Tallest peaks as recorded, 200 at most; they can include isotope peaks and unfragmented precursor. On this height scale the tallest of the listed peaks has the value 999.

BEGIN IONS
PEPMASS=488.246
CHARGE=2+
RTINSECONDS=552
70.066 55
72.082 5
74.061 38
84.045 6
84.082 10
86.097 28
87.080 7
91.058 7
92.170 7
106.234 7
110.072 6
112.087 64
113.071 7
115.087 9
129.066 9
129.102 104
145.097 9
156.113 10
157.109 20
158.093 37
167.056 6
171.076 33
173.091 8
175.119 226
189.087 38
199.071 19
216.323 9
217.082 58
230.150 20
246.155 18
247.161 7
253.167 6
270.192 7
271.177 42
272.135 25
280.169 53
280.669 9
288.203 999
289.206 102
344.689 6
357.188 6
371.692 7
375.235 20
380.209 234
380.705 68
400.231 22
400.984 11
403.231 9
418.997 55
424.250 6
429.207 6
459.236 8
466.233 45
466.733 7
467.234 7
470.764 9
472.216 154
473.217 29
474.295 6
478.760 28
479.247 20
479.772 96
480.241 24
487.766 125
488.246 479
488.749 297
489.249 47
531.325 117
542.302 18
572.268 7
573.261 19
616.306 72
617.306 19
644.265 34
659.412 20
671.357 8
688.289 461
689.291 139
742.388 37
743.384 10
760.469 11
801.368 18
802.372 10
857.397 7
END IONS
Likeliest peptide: TDAERDIR (prob. 0.99)
PTMs: none; Chemical formula: C38H66N14O16; Calculated monoisotopic mass: 974.4781 Da; Bond coverage: 6 of 7; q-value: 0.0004; Protein: Isocitrate dehydrogenase [NADP] (icd, Q0RKL6); Observed mass: 974.477 Da; Order not fixed by the main ion series: T1-D2
Assigned peaks: 74.061 -> a1+; 84.045 -> immonium E-H2O; 86.097 -> immonium L/I; 112.087 -> immonium R-NH3; 157.109 -> y1-H2O+; 158.093 -> y1-NH3+; 175.119 -> y1+; 189.087 -> a2+; 199.071 -> b2-H2O+; 217.082 -> b2+; 270.192 -> y2-H2O+; 271.177 -> y2-NH3+; 272.135 -> RD internal; 280.169 -> y4++; 280.669 -> y4++ iso1; 288.203 -> y2+; 289.206 -> y2+ iso1; 344.689 -> y5++; 357.188 -> AER internal; 371.692 -> y6-NH3++; 380.209 -> y6++; 403.231 -> y3+; 429.207 -> y7-NH3++; 472.216 -> DAER internal; 473.217 -> DAER internal iso1; 488.246 -> prec++; 488.749 -> prec++ iso1; 489.249 -> prec++ iso2; 542.302 -> y4-NH3+; 573.261 -> b5+; 688.289 -> b6+; 689.291 -> b6+ iso1; 742.388 -> y6-NH3+; 801.368 -> b7+; 802.372 -> b7+ iso1

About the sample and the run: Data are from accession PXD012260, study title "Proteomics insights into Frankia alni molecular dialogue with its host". Species: Frankia alni ACN14a. Recorded for this sample: strain: ACN14a. The enzyme used for digestion was trypsin. For these measurements the instrument was Q Exactive.